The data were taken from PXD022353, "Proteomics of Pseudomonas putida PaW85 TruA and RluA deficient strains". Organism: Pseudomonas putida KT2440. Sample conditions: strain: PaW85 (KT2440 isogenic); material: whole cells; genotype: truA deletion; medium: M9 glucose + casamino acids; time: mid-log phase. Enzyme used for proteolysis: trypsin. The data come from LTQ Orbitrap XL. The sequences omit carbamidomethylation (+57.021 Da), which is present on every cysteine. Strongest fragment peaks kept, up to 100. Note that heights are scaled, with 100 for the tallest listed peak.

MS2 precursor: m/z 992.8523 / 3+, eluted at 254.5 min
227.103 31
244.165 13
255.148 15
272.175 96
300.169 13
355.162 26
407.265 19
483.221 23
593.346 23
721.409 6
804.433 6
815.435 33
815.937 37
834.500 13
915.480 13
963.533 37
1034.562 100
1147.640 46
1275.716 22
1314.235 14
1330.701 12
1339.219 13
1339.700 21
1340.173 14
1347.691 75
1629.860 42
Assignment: WIGSEFKPSTLTPEQQLAELQWFIK, high, 90%
Modifications: none
Molecular formula: C141H210N32O39
Calculated monoisotopic mass: 2975.5433 Da
Share of listed intensity explained: 87%
Protein: Sugar ABC transporter, periplasmic sugar-binding protein (PP_2264, Q88KM6)
Order not fixed by the main ion series: W1-I2, G3-T12, P13-Q15, F23-K25
Labelled peaks:
- y3, 407.27
- y4, 593.35
- y5, 721.41
- y6, 834.50
- y7, 963.53
- y8, 1034.56
- y9, 1147.64
- y10, 1275.72
- y13, 1629.86
- y13^2, 815.44
- y23^2, 1339.22
- b2, 300.17
- b12, 1347.69
- y23-NH3^2, 1330.70
- a2, 272.18
- internal PE, 227.10
- internal PEQ, 355.16
- internal PEQQ, 483.22
- y13^2+i, 815.94